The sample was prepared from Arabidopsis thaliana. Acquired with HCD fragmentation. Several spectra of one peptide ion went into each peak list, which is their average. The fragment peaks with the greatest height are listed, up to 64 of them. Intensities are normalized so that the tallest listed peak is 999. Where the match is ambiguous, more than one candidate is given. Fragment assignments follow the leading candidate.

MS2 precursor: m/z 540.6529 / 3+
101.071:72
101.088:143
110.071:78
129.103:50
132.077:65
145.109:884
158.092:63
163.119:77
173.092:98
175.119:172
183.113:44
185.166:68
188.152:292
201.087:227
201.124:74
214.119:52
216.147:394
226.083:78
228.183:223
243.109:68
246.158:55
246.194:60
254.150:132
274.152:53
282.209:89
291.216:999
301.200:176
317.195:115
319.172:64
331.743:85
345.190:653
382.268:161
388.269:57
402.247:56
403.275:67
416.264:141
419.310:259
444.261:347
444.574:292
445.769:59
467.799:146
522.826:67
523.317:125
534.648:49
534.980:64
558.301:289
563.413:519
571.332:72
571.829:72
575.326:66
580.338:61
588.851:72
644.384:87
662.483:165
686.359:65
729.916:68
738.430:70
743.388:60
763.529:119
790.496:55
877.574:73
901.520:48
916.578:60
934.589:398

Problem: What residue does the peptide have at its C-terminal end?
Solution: K, that is, lysine.

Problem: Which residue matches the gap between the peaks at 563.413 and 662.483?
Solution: The observed gap, 99.070, agrees with the residue mass of valine (V), 99.068.

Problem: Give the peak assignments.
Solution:
y1 291.216
y2 563.413
y2^2+ 282.209
y3 662.483
y3^2+ 331.743
y4 763.529
y4^2+ 382.268
y5 877.574
y6 934.589
y6^2+ 467.799
y8^2+ 588.851
b1 216.147
b2 345.190
b3 444.261
b4 558.301
b5 686.359
b6 743.388
y6-18 916.578
y7-18^2+ 522.826
y7-17^2+ 523.317
y8-17^2+ 580.338
a1 188.152
a2 317.195
a3 416.264
parent-18^3+ 534.648
parent-17^3+ 534.980
TV-18 internal 183.113
TV internal 201.124
VN internal 214.119
NQ internal 243.109
imm. Q 101.071
intact tag 145.109

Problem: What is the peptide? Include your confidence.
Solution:
* (itraq4)-AEVNQGNTVK(itraq4)K(itraq4) | 99%

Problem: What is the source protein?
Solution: Large ribosomal subunit protein uL22c (rpl22, P56795), residues 84 to 94.